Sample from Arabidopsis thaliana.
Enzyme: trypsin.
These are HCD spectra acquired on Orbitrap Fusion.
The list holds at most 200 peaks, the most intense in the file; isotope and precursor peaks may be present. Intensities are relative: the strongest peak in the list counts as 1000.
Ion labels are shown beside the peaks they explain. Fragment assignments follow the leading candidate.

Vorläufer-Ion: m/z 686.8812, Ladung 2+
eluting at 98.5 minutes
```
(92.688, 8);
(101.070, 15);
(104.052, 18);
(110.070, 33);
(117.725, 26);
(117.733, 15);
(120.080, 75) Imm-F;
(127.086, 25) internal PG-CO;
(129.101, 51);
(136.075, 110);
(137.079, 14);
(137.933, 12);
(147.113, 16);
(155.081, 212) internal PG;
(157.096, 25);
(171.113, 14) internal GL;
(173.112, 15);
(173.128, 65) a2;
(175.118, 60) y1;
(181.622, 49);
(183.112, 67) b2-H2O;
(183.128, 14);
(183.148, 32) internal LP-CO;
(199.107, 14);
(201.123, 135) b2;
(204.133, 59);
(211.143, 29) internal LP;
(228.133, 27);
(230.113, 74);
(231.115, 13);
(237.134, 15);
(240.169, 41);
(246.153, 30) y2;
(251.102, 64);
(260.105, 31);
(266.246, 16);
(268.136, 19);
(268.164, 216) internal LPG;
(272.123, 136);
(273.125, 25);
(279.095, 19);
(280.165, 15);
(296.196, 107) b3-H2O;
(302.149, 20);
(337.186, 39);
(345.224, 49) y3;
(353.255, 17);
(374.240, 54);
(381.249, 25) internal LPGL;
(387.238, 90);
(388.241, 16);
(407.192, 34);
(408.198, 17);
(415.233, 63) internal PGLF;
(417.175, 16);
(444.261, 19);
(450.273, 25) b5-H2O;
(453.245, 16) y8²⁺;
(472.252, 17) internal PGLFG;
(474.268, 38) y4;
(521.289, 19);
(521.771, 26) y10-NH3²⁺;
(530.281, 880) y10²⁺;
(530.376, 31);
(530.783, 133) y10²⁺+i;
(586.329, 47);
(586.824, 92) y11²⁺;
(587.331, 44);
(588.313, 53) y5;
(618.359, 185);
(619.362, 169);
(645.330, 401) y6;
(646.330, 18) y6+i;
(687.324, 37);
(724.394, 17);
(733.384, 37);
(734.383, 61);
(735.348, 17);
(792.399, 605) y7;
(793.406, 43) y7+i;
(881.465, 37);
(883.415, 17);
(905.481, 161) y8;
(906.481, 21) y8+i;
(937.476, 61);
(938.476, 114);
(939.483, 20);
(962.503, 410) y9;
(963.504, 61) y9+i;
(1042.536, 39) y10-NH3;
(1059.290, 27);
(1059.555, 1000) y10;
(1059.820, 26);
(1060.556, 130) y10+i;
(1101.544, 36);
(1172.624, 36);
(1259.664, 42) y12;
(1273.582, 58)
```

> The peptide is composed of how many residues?
It has 13 residues.

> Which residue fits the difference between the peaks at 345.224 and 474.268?
Taking the difference yields 129.044, in agreement with glutamate (E), residue mass 129.043.

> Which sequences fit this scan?
1. ISLPGLFGNEVAR	confident

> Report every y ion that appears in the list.
y1, y2, y3, y4, y5, y6, y7, y8, y9, y10, y11 and y12.